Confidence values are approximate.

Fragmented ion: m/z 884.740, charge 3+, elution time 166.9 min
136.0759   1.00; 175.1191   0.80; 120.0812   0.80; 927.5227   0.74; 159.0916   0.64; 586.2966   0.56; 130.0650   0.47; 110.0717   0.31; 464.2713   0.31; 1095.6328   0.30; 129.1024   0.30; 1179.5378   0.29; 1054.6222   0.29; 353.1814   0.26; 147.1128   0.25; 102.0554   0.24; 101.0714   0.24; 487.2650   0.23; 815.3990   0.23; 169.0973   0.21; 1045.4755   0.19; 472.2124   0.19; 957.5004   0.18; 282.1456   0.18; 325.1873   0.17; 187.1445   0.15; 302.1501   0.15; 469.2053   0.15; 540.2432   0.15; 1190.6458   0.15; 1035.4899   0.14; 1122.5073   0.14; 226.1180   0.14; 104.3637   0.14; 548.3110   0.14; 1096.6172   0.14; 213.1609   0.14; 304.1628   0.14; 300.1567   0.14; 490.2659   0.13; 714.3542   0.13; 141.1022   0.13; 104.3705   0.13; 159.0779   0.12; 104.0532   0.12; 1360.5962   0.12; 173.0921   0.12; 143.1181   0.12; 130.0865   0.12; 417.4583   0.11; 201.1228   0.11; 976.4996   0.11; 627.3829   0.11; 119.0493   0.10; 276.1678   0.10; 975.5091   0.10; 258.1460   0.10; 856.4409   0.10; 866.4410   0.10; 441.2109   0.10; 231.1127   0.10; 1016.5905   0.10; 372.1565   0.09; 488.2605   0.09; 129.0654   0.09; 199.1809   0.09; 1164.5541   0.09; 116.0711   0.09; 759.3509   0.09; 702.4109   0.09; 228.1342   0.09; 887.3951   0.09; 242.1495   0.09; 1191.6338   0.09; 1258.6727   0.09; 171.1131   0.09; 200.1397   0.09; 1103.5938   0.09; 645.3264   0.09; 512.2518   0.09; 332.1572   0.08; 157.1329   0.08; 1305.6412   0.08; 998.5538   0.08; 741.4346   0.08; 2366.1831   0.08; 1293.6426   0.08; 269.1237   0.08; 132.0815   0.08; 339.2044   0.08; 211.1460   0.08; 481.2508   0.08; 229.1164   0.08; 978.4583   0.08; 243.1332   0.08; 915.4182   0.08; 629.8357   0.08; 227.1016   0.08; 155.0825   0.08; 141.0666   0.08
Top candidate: ERADWTQGTWELGSGYTQPAQDR [very strong, 99%]
Mods: none
Elemental formula: C114H166N34O40
Calculated mass: 2651.2001 Da
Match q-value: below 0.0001
From protein: Carbamoyl phosphate synthase small chain (carA, A0ABR4R9T1)
Location: 175-197
Neutral mass: 2651.198 Da
Order not fixed by the main ion series: E1-D4, W5-T6, G8-T9, W10-E11, P19-D22
Annotated peaks:
| m/z | ion |
|---|---|
| 175.12 | y1 |
| 586.30 | y5 |
| 714.35 | y6 |
| 815.40 | y7 |
| 978.46 | y8 |
| 1035.49 | y9 |
| 1122.51 | y10 |
| 1179.54 | y11 |
| 472.21 | b4 |
| 759.35 | b6 |
| 887.40 | b7 |
| 1045.48 | b9 |
| 1360.60 | b11 |
| 269.12 | b2-NH3 |
| 102.06 | a1 |
| 258.15 | int(LGS) |
| 282.15 | int(ELG-H2O) |
| 300.16 | int(ELG) |
| 101.07 | immonium Q |
| 136.08 | immonium Y |
| 159.09 | immonium W |

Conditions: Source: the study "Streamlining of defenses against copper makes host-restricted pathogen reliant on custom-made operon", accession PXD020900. Sample: Bordetella bronchiseptica. Sample details: material: cells; medium: Stainer-Scholte medium. Digest: trypsin. Spectra were acquired on Q Exactive.